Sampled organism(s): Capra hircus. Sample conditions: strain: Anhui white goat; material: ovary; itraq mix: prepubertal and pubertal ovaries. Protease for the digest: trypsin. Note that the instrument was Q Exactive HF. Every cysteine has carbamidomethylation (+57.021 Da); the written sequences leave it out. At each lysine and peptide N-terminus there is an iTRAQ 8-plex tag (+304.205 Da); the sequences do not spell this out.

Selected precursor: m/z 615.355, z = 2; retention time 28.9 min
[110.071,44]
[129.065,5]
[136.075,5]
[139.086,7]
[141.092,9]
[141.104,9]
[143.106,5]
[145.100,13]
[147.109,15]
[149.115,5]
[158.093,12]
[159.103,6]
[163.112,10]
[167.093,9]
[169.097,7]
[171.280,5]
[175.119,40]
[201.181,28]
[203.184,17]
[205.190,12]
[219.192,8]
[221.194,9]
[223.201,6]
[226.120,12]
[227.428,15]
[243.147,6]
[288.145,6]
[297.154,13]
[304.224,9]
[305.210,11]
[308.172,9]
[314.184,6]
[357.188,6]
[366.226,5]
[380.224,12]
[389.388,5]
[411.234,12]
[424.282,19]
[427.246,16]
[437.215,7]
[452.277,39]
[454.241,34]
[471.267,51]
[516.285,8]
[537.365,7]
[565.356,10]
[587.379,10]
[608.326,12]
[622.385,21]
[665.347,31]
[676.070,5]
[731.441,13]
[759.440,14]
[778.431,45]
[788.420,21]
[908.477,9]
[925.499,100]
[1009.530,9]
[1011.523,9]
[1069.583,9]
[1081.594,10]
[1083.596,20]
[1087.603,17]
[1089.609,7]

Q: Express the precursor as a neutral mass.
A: Computed: 1228.695 Da. Method: (m/z − 1.00728) × 2.

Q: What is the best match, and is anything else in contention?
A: FLGHPAGAR
Match probability: 98%

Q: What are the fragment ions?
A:
* 110.071 = immonium H
* 129.065 = int AG
* 141.104 = int PA-CO
* 158.093 = y(1)-NH3
* 169.097 = int PA
* 175.119 = y(1)
* 226.120 = int PAG
* 297.154 = int PAGA
* 305.210 = tag ion
* 308.172 = int LGH
* 357.188 = y(4)-NH3
* 380.224 = b(4)^2
* 424.282 = a(1)
* 452.277 = b(1)
* 454.241 = y(5)-NH3
* 471.267 = y(5)
* 537.365 = a(2)
* 608.326 = y(6)
* 622.385 = b(3)
* 665.347 = y(7)
* 759.440 = b(4)
* 778.431 = y(8)

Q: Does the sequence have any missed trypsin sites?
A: No missed sites.